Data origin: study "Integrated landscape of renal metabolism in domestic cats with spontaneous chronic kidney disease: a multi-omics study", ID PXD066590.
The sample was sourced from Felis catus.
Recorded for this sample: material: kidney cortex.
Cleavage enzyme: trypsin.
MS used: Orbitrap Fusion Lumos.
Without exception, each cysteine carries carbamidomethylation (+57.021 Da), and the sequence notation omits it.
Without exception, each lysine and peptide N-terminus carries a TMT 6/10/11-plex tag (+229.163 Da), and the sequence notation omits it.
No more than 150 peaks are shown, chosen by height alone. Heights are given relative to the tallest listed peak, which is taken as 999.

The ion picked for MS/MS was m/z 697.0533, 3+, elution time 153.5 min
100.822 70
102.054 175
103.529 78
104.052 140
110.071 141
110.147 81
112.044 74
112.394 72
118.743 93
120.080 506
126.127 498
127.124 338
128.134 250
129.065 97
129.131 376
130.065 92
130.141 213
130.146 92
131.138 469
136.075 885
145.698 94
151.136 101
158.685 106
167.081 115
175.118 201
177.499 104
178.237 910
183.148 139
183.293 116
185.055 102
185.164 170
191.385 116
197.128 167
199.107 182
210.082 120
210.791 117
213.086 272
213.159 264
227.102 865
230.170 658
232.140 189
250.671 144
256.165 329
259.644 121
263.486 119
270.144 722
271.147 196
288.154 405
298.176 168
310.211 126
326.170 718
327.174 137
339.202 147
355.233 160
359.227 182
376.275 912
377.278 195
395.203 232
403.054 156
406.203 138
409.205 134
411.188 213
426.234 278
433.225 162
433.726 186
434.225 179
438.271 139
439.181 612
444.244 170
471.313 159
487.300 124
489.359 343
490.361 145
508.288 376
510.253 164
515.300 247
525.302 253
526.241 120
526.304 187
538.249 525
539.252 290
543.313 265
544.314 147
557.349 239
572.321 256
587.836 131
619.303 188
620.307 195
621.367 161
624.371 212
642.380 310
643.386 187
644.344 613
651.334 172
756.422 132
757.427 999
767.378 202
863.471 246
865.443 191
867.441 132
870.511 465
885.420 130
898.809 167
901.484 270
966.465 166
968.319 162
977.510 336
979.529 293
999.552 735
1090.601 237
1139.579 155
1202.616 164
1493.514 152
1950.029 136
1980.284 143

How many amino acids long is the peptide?
Peptide length = 16 residues.

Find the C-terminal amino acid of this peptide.
The residue is arginine (R).

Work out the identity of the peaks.
175.118 y1; 232.140 y2; 395.203 y3; 508.288 y4; 621.367 y5; 863.471 y7; 977.510 y8; 1090.601 y9; 515.300 b3; 644.344 b4; 757.427 b5; 870.511 b6; 999.552 b7; 1202.616 y10-NH3; 865.443 y15-NH3(2+); 355.233 QIL internal; 102.054 Imm-E; 136.075 Imm-Y; 230.170 whole tag; 126.127 reporter ion; 127.124 reporter ion; 128.134 reporter ion; 129.131 reporter ion; 130.141 reporter ion; 130.146 reporter ion; 131.138 reporter ion

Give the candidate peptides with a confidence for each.
1. IGDELLEINNQILYGR	confident, 99%

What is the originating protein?
PATJ crumbs cell polarity complex component (PATJ, A0ABI7ZVG1), residues 1279 to 1294.